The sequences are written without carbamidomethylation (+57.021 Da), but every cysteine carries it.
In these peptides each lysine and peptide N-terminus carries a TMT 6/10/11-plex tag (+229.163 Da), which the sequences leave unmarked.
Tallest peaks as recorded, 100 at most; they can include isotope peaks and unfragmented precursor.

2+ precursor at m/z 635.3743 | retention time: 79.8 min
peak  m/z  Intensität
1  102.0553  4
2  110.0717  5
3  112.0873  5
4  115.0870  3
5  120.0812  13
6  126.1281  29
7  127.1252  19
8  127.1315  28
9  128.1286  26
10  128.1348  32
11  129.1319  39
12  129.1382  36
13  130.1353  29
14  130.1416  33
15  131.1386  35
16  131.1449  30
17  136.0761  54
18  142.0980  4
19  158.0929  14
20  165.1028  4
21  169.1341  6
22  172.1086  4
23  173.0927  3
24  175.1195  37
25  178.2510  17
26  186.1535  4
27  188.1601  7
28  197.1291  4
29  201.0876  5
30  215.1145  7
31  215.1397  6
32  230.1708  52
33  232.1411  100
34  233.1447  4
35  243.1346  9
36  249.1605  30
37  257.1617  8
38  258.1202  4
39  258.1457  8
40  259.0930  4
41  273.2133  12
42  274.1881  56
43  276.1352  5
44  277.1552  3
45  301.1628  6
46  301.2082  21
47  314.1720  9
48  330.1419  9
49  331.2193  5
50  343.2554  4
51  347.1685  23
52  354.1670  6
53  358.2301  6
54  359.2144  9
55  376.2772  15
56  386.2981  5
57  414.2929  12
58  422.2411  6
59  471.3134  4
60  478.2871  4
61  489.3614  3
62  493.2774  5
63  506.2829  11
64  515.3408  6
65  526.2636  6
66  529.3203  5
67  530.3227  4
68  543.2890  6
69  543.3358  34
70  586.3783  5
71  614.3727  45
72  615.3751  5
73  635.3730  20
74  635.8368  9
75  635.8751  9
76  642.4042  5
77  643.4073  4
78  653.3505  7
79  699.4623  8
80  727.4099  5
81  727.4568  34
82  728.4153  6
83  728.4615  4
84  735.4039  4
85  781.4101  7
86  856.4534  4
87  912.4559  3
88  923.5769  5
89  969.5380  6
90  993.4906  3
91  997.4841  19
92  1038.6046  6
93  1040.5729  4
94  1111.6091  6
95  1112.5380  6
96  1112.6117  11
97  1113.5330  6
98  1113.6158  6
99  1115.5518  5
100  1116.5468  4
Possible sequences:
#1 AIEALPVN[Deamidated]GR	firm, 99%
Modified residues: deamidation on N8
Chemical formula: C53[13C]4H97N14[15N]O17
Theoretical neutral mass: 1268.7291 Da
Precursor mass error: +3.9 ppm
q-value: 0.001
Organism: Desulfitobacterium hafniense
Neutral mass: 1268.734 Da
Order not shown by the fragments: P6-V7
Peak labels:
y1: 175.1195
y2: 232.1411
y3: 347.1685
y5: 543.2890
y7: 727.4099
y8: 856.4534
y9: 969.5380
b1: 301.2082
b2: 414.2929
b3: 543.3358
b4: 614.3727
b5: 727.4568
b7: 923.5769
b8: 1038.6046
y1-NH3: 158.0929
y2-NH3: 215.1145
y3-NH3: 330.1419
y5-NH3: 526.2636
a1: 273.2133
a2: 386.2981
a3: 515.3408
a4: 586.3783
a5: 699.4623
p++: 635.3730
int PV-CO: 169.1341
int EA-CO: 173.0927
int PV: 197.1291
int EA: 201.0876
int IE-CO: 215.1397
int IE: 243.1346
int IEA: 314.1720
E immonium: 102.0553
R-NH3 immonium: 112.0873
whole tag: 230.1708
reporter: 126.1281
reporter: 127.1252
reporter: 127.1315
reporter: 128.1286
reporter: 128.1348
reporter: 129.1319
reporter: 129.1382
reporter: 130.1353
reporter: 130.1416
reporter: 131.1386
reporter: 131.1449
y2 M+1: 233.1447
b4 M+1: 615.3751
p++ M+1: 635.8751
b5 M+1: 728.4615

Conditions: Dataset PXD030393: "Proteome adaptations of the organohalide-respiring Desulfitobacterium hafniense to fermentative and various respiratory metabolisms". The sample was sourced from Desulfitobacterium hafniense DCB-2. Enzyme: trypsin. Recorded with HCD fragmentation (instrument: Orbitrap Fusion Lumos).